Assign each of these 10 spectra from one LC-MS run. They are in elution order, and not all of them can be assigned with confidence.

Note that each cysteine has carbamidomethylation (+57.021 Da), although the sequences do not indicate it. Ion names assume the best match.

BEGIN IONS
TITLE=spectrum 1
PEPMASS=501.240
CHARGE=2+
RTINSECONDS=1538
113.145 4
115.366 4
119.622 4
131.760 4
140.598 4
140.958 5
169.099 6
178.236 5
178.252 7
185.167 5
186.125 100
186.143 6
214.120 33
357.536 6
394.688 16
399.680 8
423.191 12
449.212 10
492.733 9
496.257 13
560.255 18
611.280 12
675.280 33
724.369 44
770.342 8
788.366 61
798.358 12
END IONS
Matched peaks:
423.191 → y3 +M(ox)EK
560.255 → y4 +H
675.280 → y5 +D
788.366 → y6 +I
394.688 → y6^2+
214.120 → b2 +NV
496.257 → y4-64
611.280 → y5-64
724.369 → y6-64
186.125 → a2
492.733 → parent-17^2+
Possible identities:
#1 NVIDHM(ox)EK (near certain)
Calculated monoisotopic mass: 1000.4648 Da
Intensity explained: 78%
Organism: Caenorhabditis elegans
Neutral mass: 1000.465 Da

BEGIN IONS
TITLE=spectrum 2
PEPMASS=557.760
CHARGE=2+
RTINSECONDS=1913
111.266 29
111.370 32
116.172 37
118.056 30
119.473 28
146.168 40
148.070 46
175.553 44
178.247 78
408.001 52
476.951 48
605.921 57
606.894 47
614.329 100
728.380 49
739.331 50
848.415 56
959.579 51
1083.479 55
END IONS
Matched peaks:
614.329 → y5
728.380 → y6 +N
Possible identities:
#1 AADENPENVR (toss-up)
Neutral mass: 1113.505 Da

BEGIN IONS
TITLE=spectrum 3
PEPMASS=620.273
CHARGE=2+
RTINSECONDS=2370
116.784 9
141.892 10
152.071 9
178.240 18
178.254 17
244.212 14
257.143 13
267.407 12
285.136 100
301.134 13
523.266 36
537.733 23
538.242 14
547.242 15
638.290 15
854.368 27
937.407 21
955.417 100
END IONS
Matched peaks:
523.266 → y5
638.290 → y6 +D
854.368 → y8 +TD
955.417 → y9 +T
285.136 → b2 +FH
937.407 → y9-18
537.733 → y10-18^2+
257.143 → a2
Possible identities:
#1 FHTTDDGYAGR (very likely)
Calculated monoisotopic mass: 1238.5316 Da
Intensity explained: 72%
Organism: Caenorhabditis elegans
Neutral mass: 1238.531 Da

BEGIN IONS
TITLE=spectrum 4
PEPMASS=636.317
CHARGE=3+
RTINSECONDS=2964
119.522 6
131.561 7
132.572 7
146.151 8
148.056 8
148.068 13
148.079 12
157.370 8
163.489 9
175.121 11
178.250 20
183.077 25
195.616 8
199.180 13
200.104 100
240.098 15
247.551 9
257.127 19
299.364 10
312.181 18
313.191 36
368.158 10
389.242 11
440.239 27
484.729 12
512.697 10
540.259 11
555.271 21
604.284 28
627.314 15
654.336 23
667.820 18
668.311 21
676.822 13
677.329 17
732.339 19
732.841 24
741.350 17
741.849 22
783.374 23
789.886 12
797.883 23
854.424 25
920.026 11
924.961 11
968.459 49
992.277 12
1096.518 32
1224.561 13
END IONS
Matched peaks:
175.121 → y1 +R
312.181 → y2 +H
440.239 → y3 +Q
555.271 → y4 +D
654.336 → y5 +V
783.374 → y6 +E
968.459 → y8 +GQ
484.729 → y8^2+
1096.518 → y9 +Q
1224.561 → y10 +Q
676.822 → y11^2+ +Q
741.350 → y12^2+ +E
797.883 → y13^2+ +I
854.424 → y14^2+ +I
200.104 → b2 +AQ
313.191 → b3 +I
148.079 → y2-17^2+
540.259 → y9-17^2+
604.284 → y10-17^2+
667.820 → y11-18^2+
668.311 → y11-17^2+
732.339 → y12-18^2+
732.841 → y12-17^2+
183.077 → b2-17
257.127 → internal QQ
677.329 → y11^2+ M+1
741.849 → y12^2+ M+1
Possible identities:
#1 AQIIEQQQGQEVDQHR (near certain)
Calculated monoisotopic mass: 1905.9293 Da
Intensity explained: 74%
Organism: Caenorhabditis elegans
Neutral mass: 1905.929 Da

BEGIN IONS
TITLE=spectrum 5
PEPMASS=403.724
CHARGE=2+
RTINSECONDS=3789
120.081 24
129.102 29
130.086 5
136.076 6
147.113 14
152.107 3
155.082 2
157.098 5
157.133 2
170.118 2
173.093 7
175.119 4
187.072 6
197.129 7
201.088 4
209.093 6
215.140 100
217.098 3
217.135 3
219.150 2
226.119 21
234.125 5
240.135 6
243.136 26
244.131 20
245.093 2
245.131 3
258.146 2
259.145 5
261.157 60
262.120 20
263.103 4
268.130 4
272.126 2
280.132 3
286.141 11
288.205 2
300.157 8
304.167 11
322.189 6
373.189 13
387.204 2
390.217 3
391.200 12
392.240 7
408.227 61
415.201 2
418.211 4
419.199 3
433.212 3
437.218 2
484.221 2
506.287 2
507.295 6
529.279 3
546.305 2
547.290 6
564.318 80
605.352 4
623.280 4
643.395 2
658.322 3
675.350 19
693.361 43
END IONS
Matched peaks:
147.113 → y1 +K
261.157 → y2 +N
408.227 → y3 +F
507.295 → y4 +V
564.318 → y5 +G
693.361 → y6 +E
243.136 → b2 +LE
300.157 → b3 +G
129.102 → y1-18
130.086 → y1-17
244.131 → y2-17
390.217 → y3-18
391.200 → y3-17
547.290 → y5-17
675.350 → y6-18
215.140 → a2
157.098 → internal GV
187.072 → internal EG
234.125 → internal FN-28
262.120 → internal FN
268.130 → internal EGV-18
286.141 → internal EGV
304.167 → internal GVF
418.211 → internal GVFN
433.212 → internal EGVF
120.081 → imm. F
Possible identities:
#1 LEGVFNK (near certain)
Calculated monoisotopic mass: 805.4334 Da
Intensity explained: 79%
Organism: Caenorhabditis elegans
Neutral mass: 805.433 Da

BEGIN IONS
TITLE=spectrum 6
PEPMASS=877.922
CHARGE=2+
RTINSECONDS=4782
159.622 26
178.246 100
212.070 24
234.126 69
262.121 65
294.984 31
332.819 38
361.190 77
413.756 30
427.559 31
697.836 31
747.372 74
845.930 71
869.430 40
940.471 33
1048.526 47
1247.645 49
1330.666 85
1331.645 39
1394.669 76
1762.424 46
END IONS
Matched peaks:
1048.526 → y9
1247.645 → y11 +AQ
1394.669 → y12 +M(ox)
697.836 → y12^2+
747.372 → y13^2+ +V
262.121 → b2 +NF
361.190 → b3 +V
1330.666 → y12-64
234.126 → a2
845.930 → parent-64^2+
869.430 → parent-17^2+
Possible identities:
#1 NFVM(ox)AQDTADRLTEK (very likely)
Calculated monoisotopic mass: 1753.8305 Da
Intensity explained: 63%
Organism: Caenorhabditis elegans
Neutral mass: 1753.829 Da

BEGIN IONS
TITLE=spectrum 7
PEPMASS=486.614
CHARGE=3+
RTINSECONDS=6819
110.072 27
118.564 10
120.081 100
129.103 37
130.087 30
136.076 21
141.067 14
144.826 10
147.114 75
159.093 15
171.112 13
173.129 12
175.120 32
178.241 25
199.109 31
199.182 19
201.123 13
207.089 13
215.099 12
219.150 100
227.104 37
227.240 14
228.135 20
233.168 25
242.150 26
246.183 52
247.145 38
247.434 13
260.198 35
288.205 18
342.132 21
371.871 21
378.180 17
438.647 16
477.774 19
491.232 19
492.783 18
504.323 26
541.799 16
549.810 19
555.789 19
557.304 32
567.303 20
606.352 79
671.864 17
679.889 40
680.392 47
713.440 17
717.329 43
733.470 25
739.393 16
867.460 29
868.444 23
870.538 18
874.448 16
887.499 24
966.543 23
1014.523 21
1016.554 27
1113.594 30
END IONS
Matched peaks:
147.114 → y1 +K
246.183 → y2 +V
173.129 → y3^2+ +V
733.470 → y6 +LQF
870.538 → y7 +H
492.783 → y8^2+ +N
549.810 → y9^2+ +N
606.352 → y10^2+ +L
679.889 → y11^2+ +F
247.145 → b2 +VF
1113.594 → b9
557.304 → b9^2+
129.103 → y1-18
130.087 → y1-17
219.150 → a2
228.135 → internal LN
242.150 → internal LQ
110.072 → imm. H
120.081 → imm. F
680.392 → y11^2+ M+1
Possible identities:
#1 VFLNNHLQFVVK (near certain)
Calculated monoisotopic mass: 1456.8191 Da
Intensity explained: 50%
Organism: Caenorhabditis elegans
Neutral mass: 1456.820 Da

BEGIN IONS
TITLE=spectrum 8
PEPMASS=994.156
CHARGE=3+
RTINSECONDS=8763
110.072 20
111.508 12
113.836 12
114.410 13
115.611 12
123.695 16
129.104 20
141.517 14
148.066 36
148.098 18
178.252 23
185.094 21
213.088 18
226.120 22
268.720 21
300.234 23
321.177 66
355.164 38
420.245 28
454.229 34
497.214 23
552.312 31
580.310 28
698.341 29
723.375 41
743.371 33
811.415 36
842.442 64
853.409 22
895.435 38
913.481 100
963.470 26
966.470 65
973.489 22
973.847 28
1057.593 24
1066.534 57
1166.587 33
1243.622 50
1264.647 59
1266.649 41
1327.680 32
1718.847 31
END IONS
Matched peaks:
321.177 → y3 +SSK
420.245 → y4 +V
698.341 → y6 +DY
811.415 → y7 +L
1264.647 → y11
580.310 → b5
743.371 → b6 +Y
842.442 → b7 +V
913.481 → b8 +A
129.104 → y1-18
1718.847 → y15-64
552.312 → a5
355.164 → internal PQE
454.229 → internal PQEV
110.072 → imm. H
Possible identities:
#1 DITLHYVAPSTELEM(ox)PQEVLDYVSSK (very likely)
Calculated monoisotopic mass: 2979.4423 Da
Intensity explained: 45%
Organism: Caenorhabditis elegans
Neutral mass: 2979.446 Da

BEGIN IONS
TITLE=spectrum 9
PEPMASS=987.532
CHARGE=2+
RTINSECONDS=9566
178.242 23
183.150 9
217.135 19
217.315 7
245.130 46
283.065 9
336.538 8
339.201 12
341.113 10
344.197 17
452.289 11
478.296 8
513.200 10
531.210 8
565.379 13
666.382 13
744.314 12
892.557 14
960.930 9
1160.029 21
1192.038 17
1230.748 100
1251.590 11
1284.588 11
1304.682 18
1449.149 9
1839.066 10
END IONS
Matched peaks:
478.296 → y4
666.382 → y6 +ST
892.557 → y8 +LL
1230.748 → y12
531.210 → b5
744.314 → b7 +NV
513.200 → b5-18
339.201 → internal VPAA
452.289 → internal PAAVL
Possible identities:
#1 ASQDENVPAAVLLSTFIAK (very likely)
Calculated monoisotopic mass: 1973.0470 Da
Intensity explained: 41%
Organism: Caenorhabditis elegans
Neutral mass: 1973.049 Da

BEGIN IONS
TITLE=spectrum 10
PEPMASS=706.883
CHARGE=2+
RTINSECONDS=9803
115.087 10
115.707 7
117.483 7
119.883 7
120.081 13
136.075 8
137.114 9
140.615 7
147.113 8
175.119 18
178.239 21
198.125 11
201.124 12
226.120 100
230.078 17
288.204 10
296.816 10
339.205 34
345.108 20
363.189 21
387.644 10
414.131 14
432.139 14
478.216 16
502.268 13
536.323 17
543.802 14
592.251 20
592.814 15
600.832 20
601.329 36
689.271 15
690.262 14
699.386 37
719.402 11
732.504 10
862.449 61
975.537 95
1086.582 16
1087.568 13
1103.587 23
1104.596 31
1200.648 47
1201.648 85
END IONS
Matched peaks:
175.119 → y1 +R
288.204 → y2 +I
536.323 → y4 +FT
699.386 → y5 +Y
862.449 → y6 +Y
975.537 → y7 +L
1103.587 → y8 +Q
1200.648 → y9 +P
600.832 → y9^2+
1086.582 → y8-17
339.205 → internal PQL
502.268 → internal PQLY
120.081 → imm. F
136.075 → imm. Y
1104.596 → y8 M+1
Possible identities:
#1 (ac)-AVPQLYYFTIR (near certain)
Calculated monoisotopic mass: 1411.7500 Da
Intensity explained: 44%
Neutral mass: 1411.751 Da

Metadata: Organism of origin: Caenorhabditis elegans. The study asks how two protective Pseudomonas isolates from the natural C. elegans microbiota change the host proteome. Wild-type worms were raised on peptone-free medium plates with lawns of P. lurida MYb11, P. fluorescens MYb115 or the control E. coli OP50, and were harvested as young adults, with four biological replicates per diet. About 1,500 worms per replicate were lysed with SDS/guanidinium buffer, sonicated with glass beads, reduced, alkylated and digested by SP3. Label-free DDA HCD nanoLC-MS/MS used a 2 h gradient on a 50 cm C18 column with an Orbitrap Fusion Lumos. Sample conditions: material: whole body; genotype: wild type; treatment: Pseudomonas lurida MYb11; time: 12 h post L4 (young adult); medium: peptone-free medium plates. The enzyme used for digestion was trypsin. Instrument: Orbitrap Fusion Lumos, HCD.